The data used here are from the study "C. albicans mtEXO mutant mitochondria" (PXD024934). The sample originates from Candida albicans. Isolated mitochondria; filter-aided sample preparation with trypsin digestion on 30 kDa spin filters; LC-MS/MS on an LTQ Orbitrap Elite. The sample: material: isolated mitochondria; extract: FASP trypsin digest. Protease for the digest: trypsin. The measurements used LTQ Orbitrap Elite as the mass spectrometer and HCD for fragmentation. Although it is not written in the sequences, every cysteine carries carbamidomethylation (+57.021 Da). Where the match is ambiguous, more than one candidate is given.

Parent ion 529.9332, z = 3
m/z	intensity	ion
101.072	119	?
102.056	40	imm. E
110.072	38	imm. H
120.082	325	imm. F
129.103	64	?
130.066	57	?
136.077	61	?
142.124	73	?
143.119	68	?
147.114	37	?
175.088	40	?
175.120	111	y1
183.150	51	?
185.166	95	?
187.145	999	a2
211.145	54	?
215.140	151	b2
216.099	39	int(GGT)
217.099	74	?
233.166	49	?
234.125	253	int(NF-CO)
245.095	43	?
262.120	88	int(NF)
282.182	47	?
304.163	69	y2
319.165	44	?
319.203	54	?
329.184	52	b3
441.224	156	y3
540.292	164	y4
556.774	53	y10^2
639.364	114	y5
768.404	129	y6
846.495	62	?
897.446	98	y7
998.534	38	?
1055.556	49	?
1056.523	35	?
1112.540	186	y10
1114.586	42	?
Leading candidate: TINFGGTEEVVHER
Probability: 99%
Chemical formula: C68H106N20O24
Monoisotopic mass: 1586.7689 Da
Bond coverage: 10 of 13
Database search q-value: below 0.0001
Source protein: Ketol-acid reductoisomerase, mitochondrial (ILV5, A0A1D8PPG7)
Location: 56-69
Measured neutral mass: 1586.778 Da